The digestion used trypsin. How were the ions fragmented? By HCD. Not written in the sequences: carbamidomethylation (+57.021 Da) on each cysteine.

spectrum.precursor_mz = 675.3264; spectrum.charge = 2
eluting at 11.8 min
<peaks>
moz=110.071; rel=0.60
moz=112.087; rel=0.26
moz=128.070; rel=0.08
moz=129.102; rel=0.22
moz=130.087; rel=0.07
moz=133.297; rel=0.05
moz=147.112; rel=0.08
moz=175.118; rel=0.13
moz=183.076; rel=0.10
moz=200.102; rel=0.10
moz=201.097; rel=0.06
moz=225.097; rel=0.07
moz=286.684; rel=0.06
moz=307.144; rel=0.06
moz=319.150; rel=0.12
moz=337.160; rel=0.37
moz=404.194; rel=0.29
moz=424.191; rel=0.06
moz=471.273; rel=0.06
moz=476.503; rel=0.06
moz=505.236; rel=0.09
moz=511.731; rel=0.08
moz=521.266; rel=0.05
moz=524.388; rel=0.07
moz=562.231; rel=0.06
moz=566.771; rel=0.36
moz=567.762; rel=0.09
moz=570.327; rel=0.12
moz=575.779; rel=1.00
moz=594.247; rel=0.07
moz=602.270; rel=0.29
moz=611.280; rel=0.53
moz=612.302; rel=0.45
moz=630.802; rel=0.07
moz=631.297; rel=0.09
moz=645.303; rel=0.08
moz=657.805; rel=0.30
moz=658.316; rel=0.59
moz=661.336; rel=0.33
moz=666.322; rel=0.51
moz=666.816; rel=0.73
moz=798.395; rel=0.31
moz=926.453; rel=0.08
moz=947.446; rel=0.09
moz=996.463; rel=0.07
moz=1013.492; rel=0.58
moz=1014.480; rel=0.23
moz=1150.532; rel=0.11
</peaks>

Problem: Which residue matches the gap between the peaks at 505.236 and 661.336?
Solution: Difference 156.100, in line with arginine (R) (residue mass 156.101).

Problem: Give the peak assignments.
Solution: 110.071 Imm-H, 112.087 Imm-R-NH3, 129.102 y1-H2O, 130.087 y1-NH3, 147.112 y1, 183.076 b2-NH3, 200.102 b2, 225.097 int(HS), 307.144 y2, 319.150 b3-H2O, 337.160 b3, 404.194 y3, 424.191 b4, 505.236 y4, 566.771 y9-H2O²⁺, 575.779 y9²⁺, 602.270 b10²⁺, 630.802 y10-H2O²⁺, 631.297 y10-NH3²⁺, 661.336 y5, 666.322 parent-H2O²⁺, 666.816 parent-NH3²⁺, 798.395 y6, 926.453 y7, 996.463 y8-NH3, 1013.492 y8, 1150.532 y9

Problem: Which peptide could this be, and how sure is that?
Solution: AQHSQHRTPCK (very high, 99%)

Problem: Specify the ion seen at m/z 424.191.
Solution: For m/z 424.191, the assignment is b4: the first 4 residues (AQHS), charge 1+.

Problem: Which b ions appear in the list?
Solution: b2, b3, b4 and b10.